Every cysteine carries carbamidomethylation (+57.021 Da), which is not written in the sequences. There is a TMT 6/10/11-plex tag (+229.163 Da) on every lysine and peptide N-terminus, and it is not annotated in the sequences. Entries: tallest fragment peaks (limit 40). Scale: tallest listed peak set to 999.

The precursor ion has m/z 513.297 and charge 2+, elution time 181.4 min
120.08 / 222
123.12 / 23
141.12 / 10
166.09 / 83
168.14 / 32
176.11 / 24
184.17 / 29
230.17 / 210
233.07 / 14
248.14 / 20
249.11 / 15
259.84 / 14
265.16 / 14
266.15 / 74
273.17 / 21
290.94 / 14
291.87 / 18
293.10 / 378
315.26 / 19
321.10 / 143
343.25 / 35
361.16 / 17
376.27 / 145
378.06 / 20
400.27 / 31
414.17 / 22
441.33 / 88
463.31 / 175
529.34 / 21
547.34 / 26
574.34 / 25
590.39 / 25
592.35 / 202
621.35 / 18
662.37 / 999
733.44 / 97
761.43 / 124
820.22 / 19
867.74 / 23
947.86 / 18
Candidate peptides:
1) LGFDVVF (0.98)
PTMs: only the fixed ones; Chemical formula: C48[13C]4H77N8[15N]O12; Backbone bonds with an ion: 6 of 6; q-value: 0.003; Protein: Prostaglandin reductase 1 (PTGR1, Q14914); Taxon: Homo sapiens; Observed mass: 1024.579 Da; Peptide ends: one end was not made by the enzyme; Stretches of unproven order: none
Labelled peaks:
| m/z | ion |
|---|---|
| 120.08 | immonium F |
| 166.09 | y1 |
| 230.17 | intact tag |
| 265.16 | y2 |
| 315.26 | a1 |
| 343.25 | b1 |
| 400.27 | b2 |
| 529.34 | b3-H2O |
| 547.34 | b3 |
| 662.37 | b4 |
| 733.44 | a5 |
| 761.43 | b5 |

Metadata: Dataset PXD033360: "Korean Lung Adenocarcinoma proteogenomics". Material from Homo sapiens was analysed. Experimental condition: material: lung tissue; clinical group: never-smoker lung adenocarcinoma without EGFR or ALK alteration; extract: tryptic peptides, high-pH reversed-phase fraction, global proteome; fraction: 13. The peptides result from digestion with trypsin. The fragmentation method was HCD, and the measurements were made on Q Exactive.